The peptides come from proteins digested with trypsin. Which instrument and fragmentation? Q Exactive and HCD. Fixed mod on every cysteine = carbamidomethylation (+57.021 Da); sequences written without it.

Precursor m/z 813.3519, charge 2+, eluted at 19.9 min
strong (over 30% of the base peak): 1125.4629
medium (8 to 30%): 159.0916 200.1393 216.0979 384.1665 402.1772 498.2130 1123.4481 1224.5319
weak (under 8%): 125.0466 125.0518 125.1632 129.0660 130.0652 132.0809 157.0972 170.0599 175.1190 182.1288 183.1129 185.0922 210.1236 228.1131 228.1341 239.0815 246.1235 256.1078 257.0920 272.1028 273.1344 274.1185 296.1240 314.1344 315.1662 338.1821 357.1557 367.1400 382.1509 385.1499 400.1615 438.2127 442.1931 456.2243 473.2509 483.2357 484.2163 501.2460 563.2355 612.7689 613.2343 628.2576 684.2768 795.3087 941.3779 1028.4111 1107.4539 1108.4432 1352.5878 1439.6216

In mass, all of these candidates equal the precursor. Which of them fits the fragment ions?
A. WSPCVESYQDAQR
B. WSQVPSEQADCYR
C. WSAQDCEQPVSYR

Answer B: WSQVPSEQADCYR.

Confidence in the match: high, 99%
What each peak is:
| m/z | ion |
|---|---|
| 157.0972 | internal PS-28 |
| 159.0916 | imm W |
| 175.1190 | y1 |
| 185.0922 | internal PS |
| 200.1393 | internal QV-28 |
| 216.0979 | internal SQ |
| 228.1341 | internal QV |
| 246.1235 | a2 |
| 256.1078 | b2-18 |
| 274.1185 | b2 |
| 296.1240 | internal PSE-18 |
| 314.1344 | internal PSE |
| 315.1662 | internal SQV |
| 338.1821 | y2 |
| 384.1665 | b3-18 |
| 385.1499 | b3-17 |
| 402.1772 | b3 |
| 442.1931 | internal PSEQ |
| 473.2509 | a4 |
| 483.2357 | b4-18 |
| 484.2163 | b4-17 |
| 498.2130 | y3 |
| 501.2460 | b4 |
| 563.2355 | y9(2+) |
| 612.7689 | y10(2+) |
| 613.2343 | y4 |
| 628.2576 | internal PSEQAD |
| 684.2768 | y5 |
| 795.3087 | y6-17 |
| 941.3779 | y7 |
| 1028.4111 | y8 |
| 1107.4539 | y9-18 |
| 1108.4432 | y9-17 |
| 1125.4629 | y9 |
| 1224.5319 | y10 |
| 1352.5878 | y11 |
| 1439.6216 | y12 |